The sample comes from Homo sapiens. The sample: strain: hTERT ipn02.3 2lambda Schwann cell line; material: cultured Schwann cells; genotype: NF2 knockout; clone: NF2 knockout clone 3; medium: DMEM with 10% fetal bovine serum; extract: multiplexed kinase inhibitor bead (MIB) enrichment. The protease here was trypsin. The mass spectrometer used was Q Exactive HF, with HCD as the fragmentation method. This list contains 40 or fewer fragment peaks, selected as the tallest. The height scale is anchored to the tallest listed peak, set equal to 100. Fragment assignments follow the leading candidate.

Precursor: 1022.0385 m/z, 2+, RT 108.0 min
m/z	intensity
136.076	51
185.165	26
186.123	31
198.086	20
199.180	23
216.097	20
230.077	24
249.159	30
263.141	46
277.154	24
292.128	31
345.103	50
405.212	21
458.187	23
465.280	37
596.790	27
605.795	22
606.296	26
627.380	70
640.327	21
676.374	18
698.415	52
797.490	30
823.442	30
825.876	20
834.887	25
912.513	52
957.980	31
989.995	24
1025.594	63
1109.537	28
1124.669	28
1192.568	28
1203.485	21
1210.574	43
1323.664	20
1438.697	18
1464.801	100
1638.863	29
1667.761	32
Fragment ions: [(627.38, "y5"), (698.42, "y6 +A"), (797.49, "y7 +V"), (912.51, "y8 +D"), (1025.59, "y9 +I"), (1124.67, "y10 +V"), (1464.80, "y13 +PDQ"), (1638.86, "y15 +SS"), (277.15, "b2 +LY"), (405.21, "b3 +Q"), (249.16, "a2"), (198.09, "internal QS-H2O"), (216.10, "internal QS"), (292.13, "internal YQ"), (136.08, "imm Y")]
Top candidate: LYQSSPDQVIDVAPELLR
Probability: 99%
PTMs: none
Theoretical neutral mass: 2042.0684 Da
Share of listed intensity explained: 47%
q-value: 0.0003
Termini: one end was not made by the enzyme
Order not fixed by the main ion series: L1-Y2, P6-Q8, P14-R18